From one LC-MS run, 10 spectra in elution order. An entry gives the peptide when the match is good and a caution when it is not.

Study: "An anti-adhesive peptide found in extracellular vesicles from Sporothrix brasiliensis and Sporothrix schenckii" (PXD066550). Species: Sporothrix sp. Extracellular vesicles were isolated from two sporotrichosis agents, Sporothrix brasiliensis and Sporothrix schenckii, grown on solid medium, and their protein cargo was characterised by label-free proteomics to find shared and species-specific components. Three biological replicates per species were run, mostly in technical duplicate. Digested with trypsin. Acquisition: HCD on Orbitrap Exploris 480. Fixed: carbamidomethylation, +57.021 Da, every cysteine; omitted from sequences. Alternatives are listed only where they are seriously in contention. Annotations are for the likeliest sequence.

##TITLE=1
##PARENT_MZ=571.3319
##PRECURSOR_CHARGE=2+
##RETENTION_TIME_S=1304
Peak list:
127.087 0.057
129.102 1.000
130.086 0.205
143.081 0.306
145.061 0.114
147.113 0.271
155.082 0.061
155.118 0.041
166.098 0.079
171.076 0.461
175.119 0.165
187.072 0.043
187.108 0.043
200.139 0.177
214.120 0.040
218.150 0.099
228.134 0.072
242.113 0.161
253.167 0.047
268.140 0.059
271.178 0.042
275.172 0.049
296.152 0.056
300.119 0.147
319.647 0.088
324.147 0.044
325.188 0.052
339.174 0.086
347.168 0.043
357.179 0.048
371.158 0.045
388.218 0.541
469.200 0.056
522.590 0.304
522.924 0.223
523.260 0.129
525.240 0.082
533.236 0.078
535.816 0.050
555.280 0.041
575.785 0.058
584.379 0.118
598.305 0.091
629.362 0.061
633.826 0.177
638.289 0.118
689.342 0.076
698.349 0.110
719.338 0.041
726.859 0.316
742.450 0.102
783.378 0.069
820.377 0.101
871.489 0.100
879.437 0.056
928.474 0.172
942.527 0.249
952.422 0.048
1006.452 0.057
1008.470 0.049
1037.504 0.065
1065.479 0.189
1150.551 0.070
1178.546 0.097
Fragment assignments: 147.113 (y1 +K); 584.379 (y5); 742.450 (y7 +GT); 871.489 (y8 +E); 942.527 (y9 +A); 535.816 (y10(2+) +K); 200.139 (b2 +AK); 271.178 (b3 +A); 129.102 (y1-18); 130.086 (y1-17); 253.167 (b3-18)
Interpretation: AKAEGTPVQLK
Confidence: very likely, 90%

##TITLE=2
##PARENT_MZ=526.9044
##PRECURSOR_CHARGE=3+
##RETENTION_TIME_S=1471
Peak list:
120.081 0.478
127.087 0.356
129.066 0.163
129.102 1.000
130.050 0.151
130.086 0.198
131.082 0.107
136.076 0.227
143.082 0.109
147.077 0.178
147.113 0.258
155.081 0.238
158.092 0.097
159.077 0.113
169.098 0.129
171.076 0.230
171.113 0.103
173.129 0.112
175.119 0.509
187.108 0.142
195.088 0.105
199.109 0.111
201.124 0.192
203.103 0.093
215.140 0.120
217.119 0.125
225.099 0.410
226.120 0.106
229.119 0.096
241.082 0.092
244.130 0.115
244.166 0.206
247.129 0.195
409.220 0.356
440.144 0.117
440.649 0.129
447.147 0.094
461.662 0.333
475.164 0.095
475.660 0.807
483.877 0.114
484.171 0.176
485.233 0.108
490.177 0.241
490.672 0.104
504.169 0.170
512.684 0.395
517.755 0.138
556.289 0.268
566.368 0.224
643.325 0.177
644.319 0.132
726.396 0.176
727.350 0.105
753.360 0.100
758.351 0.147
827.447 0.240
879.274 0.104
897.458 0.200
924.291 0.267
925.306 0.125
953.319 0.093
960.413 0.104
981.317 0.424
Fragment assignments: 175.119 (y1 +R); 409.220 (y3 +AY); 556.289 (y4 +F); 643.325 (y5 +S); 758.351 (y6 +D); 960.413 (y8 +SD); 158.092 (y1-17); 129.102 (a2); 120.081 (imm(F)); 136.076 (imm(Y))
Interpretation: VGHHSTSDDSFAYR
Confidence: very likely, 90%

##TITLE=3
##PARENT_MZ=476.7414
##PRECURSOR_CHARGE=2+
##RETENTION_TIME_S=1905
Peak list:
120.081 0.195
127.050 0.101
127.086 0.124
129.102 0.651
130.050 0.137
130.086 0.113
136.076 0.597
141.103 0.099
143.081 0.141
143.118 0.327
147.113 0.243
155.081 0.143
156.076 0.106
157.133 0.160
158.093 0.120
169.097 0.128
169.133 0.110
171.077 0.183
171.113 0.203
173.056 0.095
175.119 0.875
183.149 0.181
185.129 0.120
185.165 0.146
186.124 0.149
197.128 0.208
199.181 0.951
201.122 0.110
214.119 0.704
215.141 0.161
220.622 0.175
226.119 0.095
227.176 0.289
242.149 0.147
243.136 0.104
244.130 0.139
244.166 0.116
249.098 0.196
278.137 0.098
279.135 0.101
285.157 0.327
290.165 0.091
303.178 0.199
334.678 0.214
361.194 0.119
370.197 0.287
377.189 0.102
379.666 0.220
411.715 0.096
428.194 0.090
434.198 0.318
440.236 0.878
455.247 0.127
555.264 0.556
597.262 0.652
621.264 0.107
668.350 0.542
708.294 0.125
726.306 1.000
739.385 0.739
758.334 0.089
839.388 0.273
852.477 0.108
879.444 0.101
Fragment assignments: 175.119 (y1 +R); 434.198 (y4 +GSD); 597.262 (y5 +Y); 726.306 (y6 +E); 839.388 (y7 +L); 227.176 (b2 +LL); 158.093 (y1-17); 708.294 (y6-18); 199.181 (a2); 136.076 (imm(Y))
Interpretation: LLEYGSDR
Confidence: very likely, 90%

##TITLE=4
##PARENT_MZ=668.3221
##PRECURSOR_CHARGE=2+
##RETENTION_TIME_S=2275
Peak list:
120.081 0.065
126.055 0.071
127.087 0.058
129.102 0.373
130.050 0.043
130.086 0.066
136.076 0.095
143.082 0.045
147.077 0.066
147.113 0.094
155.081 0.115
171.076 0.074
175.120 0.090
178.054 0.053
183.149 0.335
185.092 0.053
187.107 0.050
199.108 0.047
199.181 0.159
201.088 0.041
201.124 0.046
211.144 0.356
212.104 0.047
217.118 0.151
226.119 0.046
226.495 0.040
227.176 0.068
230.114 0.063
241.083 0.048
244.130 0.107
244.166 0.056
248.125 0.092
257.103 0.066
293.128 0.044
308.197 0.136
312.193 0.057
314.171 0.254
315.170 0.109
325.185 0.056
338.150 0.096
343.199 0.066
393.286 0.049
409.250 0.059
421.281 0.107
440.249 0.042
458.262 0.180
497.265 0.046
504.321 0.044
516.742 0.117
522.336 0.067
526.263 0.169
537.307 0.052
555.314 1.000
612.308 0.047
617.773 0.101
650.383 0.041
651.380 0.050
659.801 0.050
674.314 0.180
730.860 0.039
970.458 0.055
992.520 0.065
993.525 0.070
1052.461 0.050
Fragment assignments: no assignments
Interpretation: none found

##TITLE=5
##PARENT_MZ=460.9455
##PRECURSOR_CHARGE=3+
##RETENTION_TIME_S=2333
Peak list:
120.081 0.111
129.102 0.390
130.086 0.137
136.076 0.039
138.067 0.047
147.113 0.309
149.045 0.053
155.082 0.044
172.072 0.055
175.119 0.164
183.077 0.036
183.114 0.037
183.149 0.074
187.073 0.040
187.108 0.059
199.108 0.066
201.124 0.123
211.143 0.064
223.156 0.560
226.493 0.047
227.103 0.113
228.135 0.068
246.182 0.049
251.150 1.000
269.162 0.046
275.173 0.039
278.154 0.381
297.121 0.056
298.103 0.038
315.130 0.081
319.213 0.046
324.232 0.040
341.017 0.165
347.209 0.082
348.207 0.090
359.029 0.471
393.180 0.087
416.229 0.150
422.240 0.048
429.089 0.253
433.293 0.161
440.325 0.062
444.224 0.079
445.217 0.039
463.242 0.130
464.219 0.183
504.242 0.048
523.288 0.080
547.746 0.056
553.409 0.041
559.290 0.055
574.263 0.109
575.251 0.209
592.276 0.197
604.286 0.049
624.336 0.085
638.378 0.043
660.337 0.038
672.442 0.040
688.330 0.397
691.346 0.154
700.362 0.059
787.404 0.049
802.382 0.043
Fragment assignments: 147.113 (y1 +K); 504.242 (y5); 700.362 (y7 +PV); 440.325 (b4); 553.409 (b5 +I); 129.102 (y1-18); 130.086 (y1-17); 211.143 (b2-17)
Interpretation: KVVIIQPVDAGNK
Confidence: likely, 70%
Other contenders: something unlisted (long shot, 30%)
Apparently also in the isolation window: KFADPEVQADMK (3+, m/z 460.23): 278.154 (y2); 347.209 (b3); 393.180 (y3); 464.219 (y4); 559.290 (b5); 592.276 (y5); 688.330 (b6); 691.346 (y6); 787.404 (b7)

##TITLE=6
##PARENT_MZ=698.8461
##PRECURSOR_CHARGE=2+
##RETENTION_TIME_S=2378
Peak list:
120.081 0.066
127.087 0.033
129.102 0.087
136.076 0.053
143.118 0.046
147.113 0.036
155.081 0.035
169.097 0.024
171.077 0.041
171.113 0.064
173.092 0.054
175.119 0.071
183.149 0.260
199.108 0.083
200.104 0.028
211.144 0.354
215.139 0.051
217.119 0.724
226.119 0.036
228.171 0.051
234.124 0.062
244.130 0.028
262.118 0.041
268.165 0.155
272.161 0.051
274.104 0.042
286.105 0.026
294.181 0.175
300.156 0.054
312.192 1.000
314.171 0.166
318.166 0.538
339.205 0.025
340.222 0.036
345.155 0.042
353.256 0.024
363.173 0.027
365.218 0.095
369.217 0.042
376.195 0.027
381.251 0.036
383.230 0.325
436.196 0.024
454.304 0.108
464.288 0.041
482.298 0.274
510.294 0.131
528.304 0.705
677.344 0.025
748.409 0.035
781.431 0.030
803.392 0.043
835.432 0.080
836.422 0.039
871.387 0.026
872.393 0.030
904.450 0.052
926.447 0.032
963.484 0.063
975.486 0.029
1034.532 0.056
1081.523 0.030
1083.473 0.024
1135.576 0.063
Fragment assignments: 175.119 (y1 +R); 376.195 (y4 +GSG); 748.409 (y8); 835.432 (y9 +S); 963.484 (y10 +Q); 1034.532 (y11 +A); 1135.576 (y12 +T); 262.118 (b2 +NF); 363.173 (b3 +T); 345.155 (b3-18); 234.124 (a2); 120.081 (imm(F))
Interpretation: NFTAQSTSALGSGR
Confidence: likely, 75%
Other contenders: something unlisted (long shot, 25%)

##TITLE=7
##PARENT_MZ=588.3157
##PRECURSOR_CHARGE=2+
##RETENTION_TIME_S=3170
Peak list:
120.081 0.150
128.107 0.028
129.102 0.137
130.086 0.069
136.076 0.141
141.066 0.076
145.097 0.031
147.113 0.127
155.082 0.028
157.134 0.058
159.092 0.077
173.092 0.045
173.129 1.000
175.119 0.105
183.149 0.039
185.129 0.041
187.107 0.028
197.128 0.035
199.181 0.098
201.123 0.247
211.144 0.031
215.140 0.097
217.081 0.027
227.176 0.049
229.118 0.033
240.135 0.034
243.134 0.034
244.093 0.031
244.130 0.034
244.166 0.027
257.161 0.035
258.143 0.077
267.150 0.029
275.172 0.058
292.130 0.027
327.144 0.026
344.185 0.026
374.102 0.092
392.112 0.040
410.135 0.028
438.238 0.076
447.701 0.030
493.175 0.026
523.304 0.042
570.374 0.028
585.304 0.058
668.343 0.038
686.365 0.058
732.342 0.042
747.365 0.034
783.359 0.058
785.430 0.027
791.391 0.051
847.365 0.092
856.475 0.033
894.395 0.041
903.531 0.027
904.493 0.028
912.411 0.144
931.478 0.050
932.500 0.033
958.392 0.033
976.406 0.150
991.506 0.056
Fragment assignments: 175.119 (y1 +R); 523.304 (y5); 686.365 (y6 +Y); 785.430 (y7 +V); 856.475 (y8 +A); 173.092 (b2 +TA); 155.082 (b2-18); 145.097 (a2); 120.081 (imm(F)); 136.076 (imm(Y))
Interpretation: TAFAVYGPPPR
Confidence: very likely, 85%
Other contenders: something unlisted (long shot, 15%)

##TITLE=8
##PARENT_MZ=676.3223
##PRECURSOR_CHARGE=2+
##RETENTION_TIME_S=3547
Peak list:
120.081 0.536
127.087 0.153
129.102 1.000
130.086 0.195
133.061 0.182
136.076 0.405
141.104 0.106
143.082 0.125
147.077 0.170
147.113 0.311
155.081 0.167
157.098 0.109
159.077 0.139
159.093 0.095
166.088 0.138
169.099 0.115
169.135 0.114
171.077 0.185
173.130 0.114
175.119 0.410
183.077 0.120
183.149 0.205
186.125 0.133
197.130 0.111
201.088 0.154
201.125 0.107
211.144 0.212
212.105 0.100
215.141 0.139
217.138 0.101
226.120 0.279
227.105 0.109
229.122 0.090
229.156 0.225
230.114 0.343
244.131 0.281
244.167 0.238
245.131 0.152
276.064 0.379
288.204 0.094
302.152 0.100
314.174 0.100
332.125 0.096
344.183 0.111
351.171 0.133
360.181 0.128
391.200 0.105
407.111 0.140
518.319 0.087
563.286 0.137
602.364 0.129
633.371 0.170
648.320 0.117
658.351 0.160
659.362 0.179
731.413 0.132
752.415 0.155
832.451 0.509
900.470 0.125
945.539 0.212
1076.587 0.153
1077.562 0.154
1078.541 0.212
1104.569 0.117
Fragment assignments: 175.119 (y1 +R); 602.364 (y6); 731.413 (y7 +E); 832.451 (y8 +T); 945.539 (y9 +I); 1076.587 (y10 +M); 276.064 (b2 +DC); 407.111 (b3 +M)
Interpretation: DCMITEGVIGTR
Confidence: very likely, 95%

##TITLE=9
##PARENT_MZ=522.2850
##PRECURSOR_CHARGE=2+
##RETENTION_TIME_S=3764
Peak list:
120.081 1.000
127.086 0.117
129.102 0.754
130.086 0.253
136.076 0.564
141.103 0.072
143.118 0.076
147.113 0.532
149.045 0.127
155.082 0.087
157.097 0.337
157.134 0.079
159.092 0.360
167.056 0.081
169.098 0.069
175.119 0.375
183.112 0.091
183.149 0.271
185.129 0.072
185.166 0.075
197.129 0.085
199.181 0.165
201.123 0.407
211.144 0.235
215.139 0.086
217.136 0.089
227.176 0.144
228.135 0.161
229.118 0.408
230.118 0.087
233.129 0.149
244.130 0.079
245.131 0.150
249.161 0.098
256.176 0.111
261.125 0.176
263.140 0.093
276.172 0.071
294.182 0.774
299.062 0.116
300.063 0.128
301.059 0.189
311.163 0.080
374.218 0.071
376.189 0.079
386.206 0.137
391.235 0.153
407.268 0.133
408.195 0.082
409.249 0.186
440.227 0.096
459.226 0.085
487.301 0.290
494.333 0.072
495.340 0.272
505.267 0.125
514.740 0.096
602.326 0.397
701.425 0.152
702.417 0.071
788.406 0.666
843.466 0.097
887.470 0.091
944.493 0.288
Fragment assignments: 175.119 (y1 +R); 374.218 (y3 +QA); 487.301 (y4 +L); 602.326 (y5 +D); 788.406 (y6 +W); 887.470 (y7 +V); 944.493 (y8 +G); 157.097 (b2 +VG); 129.102 (a2); 159.092 (imm(W))
Interpretation: VGVWDLQAR
Confidence: near certain, 98%

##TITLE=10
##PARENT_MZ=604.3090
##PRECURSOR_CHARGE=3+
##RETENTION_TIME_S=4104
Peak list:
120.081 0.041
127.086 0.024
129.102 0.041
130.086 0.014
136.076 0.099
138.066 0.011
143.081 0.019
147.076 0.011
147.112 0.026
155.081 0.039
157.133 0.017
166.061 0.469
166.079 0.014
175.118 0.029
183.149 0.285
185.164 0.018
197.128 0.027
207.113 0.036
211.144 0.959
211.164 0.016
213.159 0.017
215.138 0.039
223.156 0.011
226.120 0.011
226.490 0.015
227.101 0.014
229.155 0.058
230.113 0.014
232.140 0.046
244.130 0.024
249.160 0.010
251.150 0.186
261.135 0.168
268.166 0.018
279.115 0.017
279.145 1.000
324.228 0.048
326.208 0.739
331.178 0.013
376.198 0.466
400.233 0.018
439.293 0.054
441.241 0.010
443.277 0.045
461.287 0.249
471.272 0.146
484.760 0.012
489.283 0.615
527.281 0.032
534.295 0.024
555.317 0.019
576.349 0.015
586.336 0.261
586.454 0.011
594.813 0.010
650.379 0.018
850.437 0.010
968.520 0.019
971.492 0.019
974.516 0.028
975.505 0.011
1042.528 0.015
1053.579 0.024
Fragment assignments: no assignments
Interpretation: unidentified